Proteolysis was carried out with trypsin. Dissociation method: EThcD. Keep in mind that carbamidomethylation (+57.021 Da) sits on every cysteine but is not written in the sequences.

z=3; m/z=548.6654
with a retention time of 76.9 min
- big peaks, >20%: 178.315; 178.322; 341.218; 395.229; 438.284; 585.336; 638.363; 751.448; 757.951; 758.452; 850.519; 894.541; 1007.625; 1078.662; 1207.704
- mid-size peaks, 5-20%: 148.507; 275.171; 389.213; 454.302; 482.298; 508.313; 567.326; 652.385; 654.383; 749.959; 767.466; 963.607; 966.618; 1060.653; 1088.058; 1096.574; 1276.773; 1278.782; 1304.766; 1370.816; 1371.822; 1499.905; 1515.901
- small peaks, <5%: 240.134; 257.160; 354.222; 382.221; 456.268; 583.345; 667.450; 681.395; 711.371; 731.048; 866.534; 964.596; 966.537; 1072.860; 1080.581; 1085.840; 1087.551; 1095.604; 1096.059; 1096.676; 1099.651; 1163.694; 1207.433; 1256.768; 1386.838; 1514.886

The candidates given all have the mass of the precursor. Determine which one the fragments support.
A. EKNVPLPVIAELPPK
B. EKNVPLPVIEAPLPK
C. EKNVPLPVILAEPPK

(A)
The matched b, y, c and z ions number 28 for A, 24 for B and 22 for C.

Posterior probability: 0.99
Identified fragments: b2-18 at 240.134, c2 at 275.171, y3 at 341.218, c3 at 389.213, z4 at 438.284, y4 at 454.302, y9^2 at 482.298, z5 at 567.326, y5 at 583.345, c5 at 585.336, z6 at 638.363, b12^2 at 652.385, y6 at 654.383, b6 at 681.395, z14^2 at 749.959, z7 at 751.448, c14^2 at 757.951, c14^2+i at 758.452, y7 at 767.466, z8 at 850.519, y8 at 866.534, c8 at 894.541, c9 at 1007.625, z10 at 1060.653, c10 at 1078.662, c11 at 1207.704, z12 at 1256.768, z13 at 1370.816, z13+1 at 1371.822, y13 at 1386.838, c14 at 1514.886